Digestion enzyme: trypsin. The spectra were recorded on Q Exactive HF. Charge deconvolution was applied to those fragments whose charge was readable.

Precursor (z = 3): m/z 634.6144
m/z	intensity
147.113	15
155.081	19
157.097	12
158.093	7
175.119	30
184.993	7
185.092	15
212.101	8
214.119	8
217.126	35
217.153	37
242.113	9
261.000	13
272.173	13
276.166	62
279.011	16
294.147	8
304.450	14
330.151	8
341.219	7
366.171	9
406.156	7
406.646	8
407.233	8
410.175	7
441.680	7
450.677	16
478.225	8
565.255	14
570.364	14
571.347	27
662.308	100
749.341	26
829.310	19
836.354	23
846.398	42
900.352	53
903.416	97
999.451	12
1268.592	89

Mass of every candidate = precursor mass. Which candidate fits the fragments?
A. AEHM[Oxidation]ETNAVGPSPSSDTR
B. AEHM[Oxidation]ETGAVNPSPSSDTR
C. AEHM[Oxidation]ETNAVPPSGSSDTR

A fits best.

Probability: 99%
What each peak is: 662.308 (y6), 903.416 (y9), 276.166 (y2), 900.352 (b8), 846.398 (y8), 175.119 (y1), 749.341 (y7), 836.354 (b8-CH4SO), 829.310 (b7), 155.081 (int GP), 450.677 (b8++), 185.092 (int PS), 565.255 (y5), 157.097 (int VG), 366.171 (y7-H2O++), 242.113 (int GPS), 406.646 (b7-NH3++), 478.225 (y4), 158.093 (y1-NH3), 441.680 (b8-H2O++), 406.156 (b7-H2O++)